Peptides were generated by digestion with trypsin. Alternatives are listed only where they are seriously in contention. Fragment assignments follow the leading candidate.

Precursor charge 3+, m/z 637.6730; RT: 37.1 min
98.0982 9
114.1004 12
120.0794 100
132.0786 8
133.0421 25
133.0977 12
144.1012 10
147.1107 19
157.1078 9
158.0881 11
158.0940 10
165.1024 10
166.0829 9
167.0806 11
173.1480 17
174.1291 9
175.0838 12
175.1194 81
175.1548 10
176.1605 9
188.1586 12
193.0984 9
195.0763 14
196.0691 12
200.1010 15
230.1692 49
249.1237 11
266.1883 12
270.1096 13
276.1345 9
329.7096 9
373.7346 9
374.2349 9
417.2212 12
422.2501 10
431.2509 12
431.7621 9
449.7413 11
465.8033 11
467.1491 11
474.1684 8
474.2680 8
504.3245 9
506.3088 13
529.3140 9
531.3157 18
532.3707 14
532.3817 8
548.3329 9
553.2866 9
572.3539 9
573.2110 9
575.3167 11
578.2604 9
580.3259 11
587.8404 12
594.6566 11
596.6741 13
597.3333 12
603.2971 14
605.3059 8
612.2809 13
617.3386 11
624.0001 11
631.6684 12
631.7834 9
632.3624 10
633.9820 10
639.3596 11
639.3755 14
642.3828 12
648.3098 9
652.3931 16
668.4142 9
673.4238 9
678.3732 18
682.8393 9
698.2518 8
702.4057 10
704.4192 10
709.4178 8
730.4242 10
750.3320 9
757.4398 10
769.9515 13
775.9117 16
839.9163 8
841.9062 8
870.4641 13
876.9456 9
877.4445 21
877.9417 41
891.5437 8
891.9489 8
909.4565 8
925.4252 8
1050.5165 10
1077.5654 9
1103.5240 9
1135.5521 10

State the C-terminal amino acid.
Arginine, R.

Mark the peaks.
ion	m/z
immonium F	120.0794
y1-H2O	157.1078
y1-NH3	158.0940
y1	175.1194
tag ion	230.1692
y4++	373.7346
y5-H2O++	422.2501
y5++	431.2509
b3	531.3157
y2	532.3817
y7++	553.2866
p-H2O+++	631.6684
b4	678.3732
y11++	775.9117
b7	1050.5165

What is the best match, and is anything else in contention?
* (tmt)-MGIFQEDDVDK(tmt)R, secure

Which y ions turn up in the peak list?
y1, y2, y4, y5, y7 and y11.

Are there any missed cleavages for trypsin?
1 in total, after K11.

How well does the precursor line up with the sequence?
The expected m/z is 637.6731, making the error -0.1 ppm.

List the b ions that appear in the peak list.
b3, b4 and b7.